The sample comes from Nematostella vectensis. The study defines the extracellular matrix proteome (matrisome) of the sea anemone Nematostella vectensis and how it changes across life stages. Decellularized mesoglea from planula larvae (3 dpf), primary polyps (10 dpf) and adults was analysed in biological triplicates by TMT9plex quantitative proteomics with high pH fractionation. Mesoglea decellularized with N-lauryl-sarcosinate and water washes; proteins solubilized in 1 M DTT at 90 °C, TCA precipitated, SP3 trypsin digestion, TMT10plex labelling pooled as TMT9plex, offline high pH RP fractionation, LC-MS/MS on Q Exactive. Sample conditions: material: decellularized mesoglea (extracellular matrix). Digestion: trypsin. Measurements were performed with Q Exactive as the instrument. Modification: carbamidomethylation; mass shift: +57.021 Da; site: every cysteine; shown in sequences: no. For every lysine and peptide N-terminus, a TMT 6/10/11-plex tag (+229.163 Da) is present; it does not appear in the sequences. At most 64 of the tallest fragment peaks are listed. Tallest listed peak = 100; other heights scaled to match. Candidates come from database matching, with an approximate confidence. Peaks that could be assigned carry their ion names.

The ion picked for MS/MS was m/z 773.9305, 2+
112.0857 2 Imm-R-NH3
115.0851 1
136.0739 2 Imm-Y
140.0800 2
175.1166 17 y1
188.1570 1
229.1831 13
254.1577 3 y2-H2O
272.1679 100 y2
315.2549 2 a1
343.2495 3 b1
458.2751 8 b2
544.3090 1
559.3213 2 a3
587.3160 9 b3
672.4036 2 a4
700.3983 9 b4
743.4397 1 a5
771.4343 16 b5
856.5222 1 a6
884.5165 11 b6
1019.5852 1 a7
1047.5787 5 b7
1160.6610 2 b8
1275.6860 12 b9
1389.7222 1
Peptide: LDELALYLDPR 0.99
PTMs: only the fixed ones | Elemental formula: C68[13C]4H116N15[15N]O21 | Theoretical neutral mass: 1545.8605 Da | Explained intensity: 91% | Bond coverage: 10 of 10 | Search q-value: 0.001 | Organism: Nematostella vectensis | Residues the ladder does not order: none